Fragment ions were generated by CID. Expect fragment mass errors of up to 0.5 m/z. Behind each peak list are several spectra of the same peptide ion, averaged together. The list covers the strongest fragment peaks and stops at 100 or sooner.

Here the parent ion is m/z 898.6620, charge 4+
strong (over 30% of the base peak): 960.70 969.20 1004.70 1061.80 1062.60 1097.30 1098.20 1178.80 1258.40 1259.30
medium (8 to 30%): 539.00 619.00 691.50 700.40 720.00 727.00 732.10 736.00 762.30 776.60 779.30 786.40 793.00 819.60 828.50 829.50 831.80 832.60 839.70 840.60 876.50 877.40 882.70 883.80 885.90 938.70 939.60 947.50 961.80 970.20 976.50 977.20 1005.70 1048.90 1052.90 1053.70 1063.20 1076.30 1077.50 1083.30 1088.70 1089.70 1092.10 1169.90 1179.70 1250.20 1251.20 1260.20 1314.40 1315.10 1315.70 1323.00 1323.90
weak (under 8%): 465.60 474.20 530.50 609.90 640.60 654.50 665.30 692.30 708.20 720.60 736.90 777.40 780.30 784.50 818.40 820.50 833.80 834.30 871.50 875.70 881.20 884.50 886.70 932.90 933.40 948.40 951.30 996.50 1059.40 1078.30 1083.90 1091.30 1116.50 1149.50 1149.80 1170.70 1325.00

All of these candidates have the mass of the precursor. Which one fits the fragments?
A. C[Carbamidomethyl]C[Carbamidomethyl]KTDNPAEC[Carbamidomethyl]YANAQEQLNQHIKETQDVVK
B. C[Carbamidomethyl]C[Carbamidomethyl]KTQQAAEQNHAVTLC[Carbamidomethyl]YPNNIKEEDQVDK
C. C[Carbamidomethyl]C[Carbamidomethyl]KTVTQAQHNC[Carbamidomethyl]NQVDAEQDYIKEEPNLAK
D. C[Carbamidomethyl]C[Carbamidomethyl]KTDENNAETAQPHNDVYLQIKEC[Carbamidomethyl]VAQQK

Candidate A.

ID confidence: 0.99
Peak annotations: b9^2 (539.00); b10^2 (619.00); b5 (665.30); b11^2 (700.40); y12^2 (720.00); b12^2 (736.00); b6-NH3 (762.30); y13^2 (776.60); b6 (779.30); b6 13C (780.30); b13^2 (793.00); y7 (818.40); b14^2 (828.50); y14^2 (840.60); y24^3 (938.70); b8 (947.50); y16^2 (969.20); y17^2 (1004.70); y18^2 (1061.80); b9 (1076.30); y19^2 (1097.30); y20^2 (1178.80); y21^2 or b21-H2O^2 (1258.40)